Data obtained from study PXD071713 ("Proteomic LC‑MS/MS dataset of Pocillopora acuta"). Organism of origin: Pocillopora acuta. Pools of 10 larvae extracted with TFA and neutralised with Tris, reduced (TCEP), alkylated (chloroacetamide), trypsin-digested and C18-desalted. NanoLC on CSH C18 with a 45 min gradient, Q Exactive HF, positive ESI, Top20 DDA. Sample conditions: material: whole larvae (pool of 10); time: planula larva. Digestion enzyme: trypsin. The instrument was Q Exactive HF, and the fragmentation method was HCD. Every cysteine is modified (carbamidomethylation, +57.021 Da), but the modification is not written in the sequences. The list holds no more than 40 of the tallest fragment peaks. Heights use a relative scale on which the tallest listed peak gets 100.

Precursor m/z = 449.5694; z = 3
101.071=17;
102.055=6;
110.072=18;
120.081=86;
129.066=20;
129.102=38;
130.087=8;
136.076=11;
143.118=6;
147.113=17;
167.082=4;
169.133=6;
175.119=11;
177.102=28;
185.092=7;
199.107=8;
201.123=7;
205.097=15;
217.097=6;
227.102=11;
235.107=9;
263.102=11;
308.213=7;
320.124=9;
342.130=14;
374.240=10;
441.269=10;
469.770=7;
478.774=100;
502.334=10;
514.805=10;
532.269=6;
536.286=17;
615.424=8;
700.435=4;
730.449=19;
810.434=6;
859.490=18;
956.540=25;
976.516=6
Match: AGFDPEDIKNLK, near certain
Mods: none
Theoretical neutral mass: 1345.6878 Da
Matched intensity: 81%
Measured neutral mass: 1345.686 Da
Order not fixed by the main ion series: A1-G2, N10-L11
Peak annotations: 101.07 a2, 102.06 immonium E, 120.08 immonium F, 129.07 b2, 129.10 y1-H2O, 130.09 y1-NH3, 147.11 y1, 177.10 int GF-CO, 199.11 int PE-CO, 205.10 int GF, 227.10 int PE, 235.11 int FD-CO, 263.10 int FD, 308.21 y5^2, 320.12 int GFD, 342.13 int DPE, 374.24 y3, 469.77 y8-H2O^2, 478.77 y8^2, 502.33 y4, 536.29 y9^2, 615.42 y5, 730.45 y6, 859.49 y7, 956.54 y8